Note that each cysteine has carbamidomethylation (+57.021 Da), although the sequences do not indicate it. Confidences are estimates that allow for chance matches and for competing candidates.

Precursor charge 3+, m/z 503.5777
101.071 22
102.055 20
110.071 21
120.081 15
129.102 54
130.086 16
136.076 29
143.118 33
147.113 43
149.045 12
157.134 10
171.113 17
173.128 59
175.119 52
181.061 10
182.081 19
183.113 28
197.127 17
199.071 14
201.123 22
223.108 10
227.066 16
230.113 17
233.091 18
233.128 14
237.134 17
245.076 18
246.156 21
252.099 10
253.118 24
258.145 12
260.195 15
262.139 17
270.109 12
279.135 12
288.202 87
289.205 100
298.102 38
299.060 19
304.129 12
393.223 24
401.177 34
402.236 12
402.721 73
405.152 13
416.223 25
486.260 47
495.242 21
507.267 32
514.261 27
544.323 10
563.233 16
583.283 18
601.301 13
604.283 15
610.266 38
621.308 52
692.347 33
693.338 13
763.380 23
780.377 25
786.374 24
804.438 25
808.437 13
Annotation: 129.102: y1-H2O | 147.113: y1 | 610.266: y6 | 401.177: b3 | 514.261: b4 | 780.377: y8 | 786.374: b7 | 101.071: immonium Q | 495.242: y5 | 102.055: immonium E | 583.283: b5-H2O | 130.086: y1-NH3 | 601.301: b5
Match: RDEISQGIDSSSSK
Match confidence: 99%
Chemical formula: C59H101N19O27
Intensity explained: 22%
Cleavages seen: 8 of 13
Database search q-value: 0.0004
Precursor neutral mass: 1507.711 Da
Likely also present: EDAANNFAR, 2+, precursor 504.23. Ions: 175.119: y1 | 245.076: b2 | 246.156: y2 | 393.223: y3 | 507.267: y4 | 621.308: y5 | 692.347: y6 | 763.380: y7

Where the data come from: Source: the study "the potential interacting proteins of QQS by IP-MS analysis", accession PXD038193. Derived from Arabidopsis thaliana. Sample details: material: anthers; time: flower stage 12-15; genotype: wild type; extract: anti-FLAG immunoprecipitation. Proteolysis: trypsin. The spectra come from LTQ, and fragmentation was by HCD.